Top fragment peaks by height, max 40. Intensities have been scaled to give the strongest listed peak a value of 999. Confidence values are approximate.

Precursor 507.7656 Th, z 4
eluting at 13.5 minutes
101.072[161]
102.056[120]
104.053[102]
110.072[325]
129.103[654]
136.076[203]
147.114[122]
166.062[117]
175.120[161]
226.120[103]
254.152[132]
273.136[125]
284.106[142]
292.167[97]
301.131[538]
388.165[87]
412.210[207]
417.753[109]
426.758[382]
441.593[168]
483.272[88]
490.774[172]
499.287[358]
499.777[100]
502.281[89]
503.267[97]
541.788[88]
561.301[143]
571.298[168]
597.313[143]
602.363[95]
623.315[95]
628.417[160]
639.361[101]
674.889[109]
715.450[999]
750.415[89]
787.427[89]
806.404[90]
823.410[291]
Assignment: EGIQNKLYKMPENAQHK
How sure: high, 90%
Modifications: none | Formula: C88H142N26O27S | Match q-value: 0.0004 | Source protein: Stage IV sporulation protein A (DEACI_2607, A0A8S0Y3G1) | Residues: 457-473 | Observed mass: 2027.033 Da | Residues the ladder does not order: E1-L7, Y8-M10, P11-E12, A14-H16
Fragment matches: 101.072 [imm Q]; 102.056 [a1]; 104.053 [imm M]; 110.072 [imm H]; 129.103 [y1-H2O]; 136.076 [imm Y]; 147.114 [y1]; 412.210 [y7 2+]; 483.272 [y4]; 503.267 [parent-H2O 4+]; 597.313 [y5]; 623.315 [y10 2+]; 823.410 [y7]

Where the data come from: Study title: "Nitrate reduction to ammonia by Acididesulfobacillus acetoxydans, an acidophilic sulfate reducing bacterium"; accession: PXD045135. Sample organism: Acididesulfobacillus acetoxydans. Recorded for this sample: strain: DSM 29876; material: cells; medium: anoxic basal medium with glycerol and yeast extract; time: mid-exponential phase; treatment: sulfate as electron acceptor (20 mM sulfate). Proteins were subjected to digestion with trypsin. Note that the data were acquired on Orbitrap Exploris 480 with HCD fragmentation.